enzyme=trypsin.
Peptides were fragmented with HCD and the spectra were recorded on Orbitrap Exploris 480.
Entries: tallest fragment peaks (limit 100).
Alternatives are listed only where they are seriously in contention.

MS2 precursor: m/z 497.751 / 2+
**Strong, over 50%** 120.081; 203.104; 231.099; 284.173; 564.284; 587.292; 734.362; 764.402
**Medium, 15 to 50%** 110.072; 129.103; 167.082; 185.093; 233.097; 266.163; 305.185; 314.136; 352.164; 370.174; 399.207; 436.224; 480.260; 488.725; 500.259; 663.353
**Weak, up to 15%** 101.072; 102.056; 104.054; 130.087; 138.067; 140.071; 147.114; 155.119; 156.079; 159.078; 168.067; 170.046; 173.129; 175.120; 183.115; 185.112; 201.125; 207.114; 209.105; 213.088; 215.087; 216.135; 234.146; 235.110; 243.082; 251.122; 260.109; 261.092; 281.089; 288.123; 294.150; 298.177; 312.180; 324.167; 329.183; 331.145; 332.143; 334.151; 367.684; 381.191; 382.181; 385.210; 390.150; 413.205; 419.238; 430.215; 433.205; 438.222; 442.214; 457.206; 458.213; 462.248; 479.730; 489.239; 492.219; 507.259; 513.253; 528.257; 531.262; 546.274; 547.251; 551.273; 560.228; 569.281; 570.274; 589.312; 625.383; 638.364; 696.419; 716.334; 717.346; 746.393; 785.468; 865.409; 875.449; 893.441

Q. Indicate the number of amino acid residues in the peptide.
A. 10 residues in total.

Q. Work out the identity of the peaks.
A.
ion	m/z
imm E	102.056
imm M	104.054
y1-H2O	129.103
y1-NH3	130.087
y1	147.114
a2	203.104
b2-H2O	213.088
y2-H2O	216.135
b2	231.099
y2	234.146
int. GAM	260.109
y3	305.185
b3-H2O	314.136
int. TVGA	329.183
int. GAMA	331.145
b4-H2O	413.205
y4	436.224
y9-H2O 2+	438.222
prec-NH3 2+	489.239
y5	507.259
y6-H2O	546.274
y6	564.284
y7	663.353
y8-H2O	746.393
y8	764.402
y9	893.441

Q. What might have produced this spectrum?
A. TETVGAMASK 99%
Likely co-fragmented peptide: EMFSTSHR (2+), giving y1 175.120, b2 261.092, y2 312.180, y4 500.259, y5 587.292, y6 734.362, y7 865.409